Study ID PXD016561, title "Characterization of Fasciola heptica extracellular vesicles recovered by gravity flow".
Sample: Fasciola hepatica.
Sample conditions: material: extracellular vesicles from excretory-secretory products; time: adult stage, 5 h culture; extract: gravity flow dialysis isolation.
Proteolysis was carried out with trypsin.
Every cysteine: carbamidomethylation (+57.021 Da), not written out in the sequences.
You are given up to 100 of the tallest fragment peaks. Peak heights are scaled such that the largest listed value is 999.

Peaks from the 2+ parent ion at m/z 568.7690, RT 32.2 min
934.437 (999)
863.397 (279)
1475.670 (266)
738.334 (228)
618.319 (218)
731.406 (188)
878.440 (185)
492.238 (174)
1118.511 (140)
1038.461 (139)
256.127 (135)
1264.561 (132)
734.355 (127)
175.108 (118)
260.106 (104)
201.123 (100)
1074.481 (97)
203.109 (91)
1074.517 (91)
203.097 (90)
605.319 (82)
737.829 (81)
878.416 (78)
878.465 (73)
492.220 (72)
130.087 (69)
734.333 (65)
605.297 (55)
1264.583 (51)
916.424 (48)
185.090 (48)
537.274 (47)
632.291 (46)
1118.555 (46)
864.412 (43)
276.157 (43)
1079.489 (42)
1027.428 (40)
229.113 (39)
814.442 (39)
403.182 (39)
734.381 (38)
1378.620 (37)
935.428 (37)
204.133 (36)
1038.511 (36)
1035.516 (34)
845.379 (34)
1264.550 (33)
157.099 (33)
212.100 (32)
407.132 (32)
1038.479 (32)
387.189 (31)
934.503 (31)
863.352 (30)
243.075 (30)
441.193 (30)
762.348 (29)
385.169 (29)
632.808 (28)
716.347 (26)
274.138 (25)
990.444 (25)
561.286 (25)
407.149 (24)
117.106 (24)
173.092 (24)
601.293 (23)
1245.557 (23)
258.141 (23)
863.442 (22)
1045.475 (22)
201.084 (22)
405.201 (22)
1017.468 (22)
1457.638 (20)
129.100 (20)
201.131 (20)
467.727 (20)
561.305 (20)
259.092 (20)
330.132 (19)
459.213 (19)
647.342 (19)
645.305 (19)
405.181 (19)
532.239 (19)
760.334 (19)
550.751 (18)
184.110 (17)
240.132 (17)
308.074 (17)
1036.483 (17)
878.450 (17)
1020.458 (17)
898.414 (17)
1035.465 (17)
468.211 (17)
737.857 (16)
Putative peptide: TTAEELSEEK [confident, 99%]
Molecular formula: C46H77N11O22 | Calculated monoisotopic mass: 1135.5245 Da | Precursor error: -0.9 ppm | Bonds covered: 9 of 9 | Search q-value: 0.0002 | Source protein: Malate dehydrogenase (D915_004345, A0A2H1CF15) | Position in protein: 313-322 | Taxon: Fasciola hepatica | Observed mass: 1135.523 Da | Stretches of unproven order: none
Peak labels: y8 = 934.44; y7 = 863.40; y4 = 492.24; b3-H2O = 256.13; y6 = 734.36; a2 = 175.11; y5 = 605.32; y1-NH3 = 130.09; y8-H2O = 916.42; b2-H2O = 185.09; y2 = 276.16; b4 = 403.18; y7-H2O = 845.38; y3-H2O = 387.19; b4-H2O = 385.17; y6-H2O = 716.35; b3 = 274.14; b9 = 990.44; y2-H2O = 258.14; y3 = 405.20; y9-H2O = 1017.47; y8++ = 467.73; AEE internal = 330.13; y8-NH3++ = 459.21; b6 = 645.31; y9 = 1035.47